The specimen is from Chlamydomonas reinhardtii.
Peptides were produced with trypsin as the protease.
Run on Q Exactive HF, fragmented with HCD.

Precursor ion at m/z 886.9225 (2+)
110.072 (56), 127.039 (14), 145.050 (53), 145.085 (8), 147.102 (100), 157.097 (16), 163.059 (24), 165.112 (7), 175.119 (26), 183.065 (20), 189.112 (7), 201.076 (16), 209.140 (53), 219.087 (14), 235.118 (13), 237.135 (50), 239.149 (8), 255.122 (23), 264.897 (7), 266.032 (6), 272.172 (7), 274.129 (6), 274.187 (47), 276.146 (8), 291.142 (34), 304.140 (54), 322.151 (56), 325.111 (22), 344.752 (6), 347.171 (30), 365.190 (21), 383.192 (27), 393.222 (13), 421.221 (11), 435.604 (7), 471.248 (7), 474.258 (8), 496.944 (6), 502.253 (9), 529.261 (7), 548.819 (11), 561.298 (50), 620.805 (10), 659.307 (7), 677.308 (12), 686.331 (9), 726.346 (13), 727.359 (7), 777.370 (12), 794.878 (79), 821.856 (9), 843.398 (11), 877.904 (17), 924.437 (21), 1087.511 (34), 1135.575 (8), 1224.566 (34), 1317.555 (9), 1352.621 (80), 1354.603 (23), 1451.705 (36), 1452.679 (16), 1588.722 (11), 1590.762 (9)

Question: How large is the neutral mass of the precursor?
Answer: Evaluating 2 × (m/z − 1.00728) gives 1771.830 Da.

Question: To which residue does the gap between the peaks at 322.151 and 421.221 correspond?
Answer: Gap 99.070: valine (V), residue mass 99.068.

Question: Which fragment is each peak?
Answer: immonium H at 110.072; a2 at 157.097; y1 at 175.119; HV-CO internal at 209.140; PH internal at 235.118; HV internal at 237.135; y2 at 274.187; b3-H2O at 304.140; b3 at 322.151; HVGA internal at 365.190; a4 at 393.222; b4 at 421.221; y4 at 474.258; y5 at 561.298; y6-NH3 at 659.307; b7 at 686.331; y13^2+ at 726.346; y7 at 777.370; y14^2+ at 794.878; y15^2+ at 843.398; prec-H2O^2+ at 877.904; y8 at 924.437; y9 at 1087.511; y10 at 1224.566; y12 at 1352.621; y13 at 1451.705; y14 at 1588.722

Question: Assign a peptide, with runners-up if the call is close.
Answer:
- SPHVGAHYFTDSAEVR, probability 0.99